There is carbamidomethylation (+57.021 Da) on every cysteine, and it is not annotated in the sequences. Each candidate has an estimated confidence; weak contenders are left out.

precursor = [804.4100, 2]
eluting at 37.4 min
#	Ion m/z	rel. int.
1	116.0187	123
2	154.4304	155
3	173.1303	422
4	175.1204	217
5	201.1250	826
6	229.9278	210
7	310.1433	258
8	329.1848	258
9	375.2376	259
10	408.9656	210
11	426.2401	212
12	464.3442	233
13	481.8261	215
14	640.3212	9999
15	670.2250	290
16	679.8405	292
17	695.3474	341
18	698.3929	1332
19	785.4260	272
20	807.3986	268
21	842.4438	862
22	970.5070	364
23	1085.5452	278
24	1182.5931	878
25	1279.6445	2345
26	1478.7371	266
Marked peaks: 175.1204 = y1+; 375.2376 = y3+; 698.3929 = y6+; 785.4260 = y7+; 842.4438 = y8+; 970.5070 = y10+; 1085.5452 = y11+; 1182.5931 = y12+; 1279.6445 = y13+; 640.3212 = y13++; 201.1250 = b2+; 329.1848 = b3+; 426.2401 = b4+; 695.3474 = b7+; 173.1303 = a2+; 310.1433 = int(PPD)
Match: SLQPPDGAGSPPESLR (0.99)
Error: +6.4 ppm
Matched intensity: 89%
Bonds covered: 11 of 15
Organism: Homo sapiens
Measured neutral mass: 1606.805 Da

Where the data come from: This one is from Homo sapiens. Digestion enzyme: trypsin. Fragmented using HCD.